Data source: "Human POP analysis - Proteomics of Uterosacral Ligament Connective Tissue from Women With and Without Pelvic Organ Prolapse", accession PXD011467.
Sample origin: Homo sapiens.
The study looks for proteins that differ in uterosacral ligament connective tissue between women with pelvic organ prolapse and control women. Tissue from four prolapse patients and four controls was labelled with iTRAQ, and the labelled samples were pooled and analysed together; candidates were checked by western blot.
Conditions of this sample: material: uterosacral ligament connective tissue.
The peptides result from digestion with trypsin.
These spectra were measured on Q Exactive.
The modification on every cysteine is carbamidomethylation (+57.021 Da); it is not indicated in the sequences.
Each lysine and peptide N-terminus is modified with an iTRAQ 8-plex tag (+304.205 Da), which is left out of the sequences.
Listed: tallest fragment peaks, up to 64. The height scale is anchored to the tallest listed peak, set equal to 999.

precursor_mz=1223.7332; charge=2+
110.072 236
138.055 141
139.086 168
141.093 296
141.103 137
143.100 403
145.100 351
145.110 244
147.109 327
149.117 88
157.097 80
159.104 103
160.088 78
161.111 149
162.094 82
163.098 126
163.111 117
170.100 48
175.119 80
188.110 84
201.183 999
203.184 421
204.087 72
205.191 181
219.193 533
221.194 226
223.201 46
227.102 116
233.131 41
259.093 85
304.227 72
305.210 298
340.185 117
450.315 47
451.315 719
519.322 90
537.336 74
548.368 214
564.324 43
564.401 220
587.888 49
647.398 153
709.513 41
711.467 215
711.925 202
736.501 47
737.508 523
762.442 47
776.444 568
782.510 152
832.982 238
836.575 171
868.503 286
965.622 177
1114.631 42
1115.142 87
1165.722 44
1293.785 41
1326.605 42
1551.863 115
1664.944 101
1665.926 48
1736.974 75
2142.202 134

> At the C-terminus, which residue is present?
K (lysine).

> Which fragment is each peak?
451.315 (y_1 +K), 564.401 (y_2 +L), 711.467 (y_3 +F), 782.510 (y_4 +A), 737.508 (b_1 +K), 836.575 (b_2 +V), 965.622 (b_3 +E), 1165.722 (b_5 +SL), 1293.785 (b_6 +Q), 647.398 (b_6 2+), 711.925 (b_7 2+ +E), 1551.863 (b_8 +E), 776.444 (b_8 2+), 1664.944 (b_9 +I), 832.982 (b_9 2+), 868.503 (b_10 2+ +A), 709.513 (a_1), 305.210 (tag ion)

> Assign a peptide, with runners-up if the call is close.
KVESLQEEIAFLK
Match confidence: secure, 99%

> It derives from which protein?
Vimentin (VIM, P08670), residues 223 to 235.